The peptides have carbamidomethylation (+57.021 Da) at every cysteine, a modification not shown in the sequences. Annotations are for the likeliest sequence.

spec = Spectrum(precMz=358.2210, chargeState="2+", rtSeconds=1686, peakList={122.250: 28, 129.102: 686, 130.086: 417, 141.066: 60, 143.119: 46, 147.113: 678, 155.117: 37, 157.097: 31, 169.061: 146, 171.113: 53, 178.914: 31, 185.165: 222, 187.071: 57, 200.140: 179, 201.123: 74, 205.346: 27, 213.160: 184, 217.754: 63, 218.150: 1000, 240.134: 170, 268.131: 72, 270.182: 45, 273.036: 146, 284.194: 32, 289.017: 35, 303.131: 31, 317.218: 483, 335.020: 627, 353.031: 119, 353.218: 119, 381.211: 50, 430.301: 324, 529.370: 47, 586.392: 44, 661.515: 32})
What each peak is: 147.113 = y1 +K, 218.150 = y2 +A, 317.218 = y3 +V, 430.301 = y4 +L, 529.370 = y5 +V, 586.392 = y6 +G, 187.071 = b2 +EG, 129.102 = y1-H2O, 130.086 = y1-NH3, 200.140 = y2-H2O, 201.123 = y2-NH3, 169.061 = b2-H2O, 268.131 = b3-H2O, 381.211 = b4-H2O, 143.119 = int VA-CO, 157.097 = int GV, 171.113 = int VA, 185.165 = int VL-CO, 213.160 = int VL, 270.182 = int GVL
Proposed peptides: {"EGVLVAK": 0.99}
PTMs: none; Calculated monoisotopic mass: 714.4276 Da; Share of listed intensity explained: 76%; Backbone bonds with an ion: 6 of 6; Protein: Plectin/eS10 N-terminal domain-containing protein (KXV57_000188, A0A8H4MXP0); Species: Aspergillus fumigatus; Observed mass: 714.427 Da

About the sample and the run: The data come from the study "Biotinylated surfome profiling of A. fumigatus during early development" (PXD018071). In terms of species, the sample is from Aspergillus fumigatus CEA10. Conditions of this sample: strain: CEA10; extract: SDS buffer extract. The protease used was trypsin. Measured on Q Exactive HF.